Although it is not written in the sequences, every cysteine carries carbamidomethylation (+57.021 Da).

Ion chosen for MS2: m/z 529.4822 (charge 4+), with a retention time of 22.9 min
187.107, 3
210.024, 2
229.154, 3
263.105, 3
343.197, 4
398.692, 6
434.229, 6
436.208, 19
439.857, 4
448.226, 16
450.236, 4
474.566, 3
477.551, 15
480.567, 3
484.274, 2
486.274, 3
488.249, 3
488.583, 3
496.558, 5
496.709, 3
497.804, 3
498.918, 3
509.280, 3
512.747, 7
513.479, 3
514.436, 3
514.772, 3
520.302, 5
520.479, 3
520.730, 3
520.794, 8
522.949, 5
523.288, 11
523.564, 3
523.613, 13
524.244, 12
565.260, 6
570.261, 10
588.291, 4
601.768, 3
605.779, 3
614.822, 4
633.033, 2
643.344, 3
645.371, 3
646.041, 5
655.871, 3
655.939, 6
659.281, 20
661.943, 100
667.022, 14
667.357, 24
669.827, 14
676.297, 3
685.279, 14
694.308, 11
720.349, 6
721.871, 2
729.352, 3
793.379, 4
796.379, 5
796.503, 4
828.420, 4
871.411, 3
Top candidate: KKSGGPSDGGDSEDLGDHDEL
Confidence in the match: high
Modified residues: none
Molecular formula: C84H131N25O39
Precursor neutral mass: 2113.900 Da
Annotated peaks: 439.857 -> b14^3, 477.551 -> b15^3, 496.558 -> b16^3, 601.768 -> b13^2, 659.281 -> b14^2, 661.943 -> b20^3, 685.279 -> y6

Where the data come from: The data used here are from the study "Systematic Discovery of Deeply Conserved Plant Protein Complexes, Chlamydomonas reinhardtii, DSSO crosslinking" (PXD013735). Origin (species): Chlamydomonas reinhardtii. Experimental condition: run type: fraction series; strain: UTEX 90; material: whole-cell native extract; treatment: DSSO crosslinking (0.5 mM, 1 hour); extract: size exclusion chromatography fraction of native extract; fraction: SEC fraction 15. Protease for the digest: chymotrypsin. The instrument in this experiment was Orbitrap Fusion Lumos; ions were fragmented by CID.